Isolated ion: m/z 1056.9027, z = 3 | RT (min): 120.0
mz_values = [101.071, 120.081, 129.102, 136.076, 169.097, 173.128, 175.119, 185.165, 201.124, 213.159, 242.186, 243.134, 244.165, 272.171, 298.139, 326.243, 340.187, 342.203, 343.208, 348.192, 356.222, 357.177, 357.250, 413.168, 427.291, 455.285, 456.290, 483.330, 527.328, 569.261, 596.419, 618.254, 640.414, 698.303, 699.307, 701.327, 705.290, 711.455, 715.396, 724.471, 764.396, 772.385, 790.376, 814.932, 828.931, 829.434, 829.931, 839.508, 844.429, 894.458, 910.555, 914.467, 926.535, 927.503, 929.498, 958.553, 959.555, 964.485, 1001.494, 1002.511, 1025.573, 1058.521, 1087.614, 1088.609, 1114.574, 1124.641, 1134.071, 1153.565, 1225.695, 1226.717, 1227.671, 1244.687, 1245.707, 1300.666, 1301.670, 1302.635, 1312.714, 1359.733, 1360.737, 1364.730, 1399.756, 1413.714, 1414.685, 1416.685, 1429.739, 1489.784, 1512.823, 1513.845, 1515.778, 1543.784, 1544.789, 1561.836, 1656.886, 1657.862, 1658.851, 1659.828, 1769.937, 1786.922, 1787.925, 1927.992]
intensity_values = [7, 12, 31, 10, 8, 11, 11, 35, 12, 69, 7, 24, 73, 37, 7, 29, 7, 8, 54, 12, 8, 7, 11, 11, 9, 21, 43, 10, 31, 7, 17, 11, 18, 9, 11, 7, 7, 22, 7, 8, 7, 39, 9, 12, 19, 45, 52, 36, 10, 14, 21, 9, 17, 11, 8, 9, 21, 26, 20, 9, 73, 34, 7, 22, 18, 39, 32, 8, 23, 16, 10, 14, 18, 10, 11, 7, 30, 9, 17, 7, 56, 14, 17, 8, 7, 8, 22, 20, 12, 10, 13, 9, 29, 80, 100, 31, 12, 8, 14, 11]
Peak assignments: 1025.573 (y10); 1399.756 (y14); 343.208 (y3); 456.290 (y4); 1124.641 (y11); 772.385 (b14(2+)); 272.171 (y2); 839.508 (b8); 527.328 (y5); 1312.714 (y13); 1656.886 (b15); 1225.695 (y12); 1512.823 (y15); 711.455 (y7); 910.555 (y9); 828.931 (b15(2+)); 640.414 (y6); 596.419 (b6); 926.535 (b9); 1544.789 (b14 iso1); 1515.778 (a14); 1769.937 (b16); 1301.670 (b12 iso1); 618.254 (int. PNYQD); 175.119 (y1); 1543.784 (b14); 1300.666 (b12); 483.330 (b5); 136.076 (Y immonium); 342.203 (int. DII); 724.471 (b7); 242.186 (b2); 357.177 (int. IQD); 101.071 (Q immonium)
Best hit: LKAGLIQDSPNYQDIISSTVDAQALALAPR
ID confidence: confident, 99%
Molecular formula: C139H230N38O46
Calculated monoisotopic mass: 3167.6826 Da
Precursor error: +1.1 ppm
Precursor neutral mass: 3167.686 Da
Another precursor seems to contribute: SLFAEGGQNPLEPAMLGC(cam)AILSGGHVQNFR (3+, m/z 1057.52): 201.124 (b2); 348.192 (b3); 790.376 (b8); 1001.494 (y9); 1114.574 (y10)

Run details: Proteins were digested with trypsin. The mass spectrometer used was Orbitrap Exploris 480, with HCD as the fragmentation method.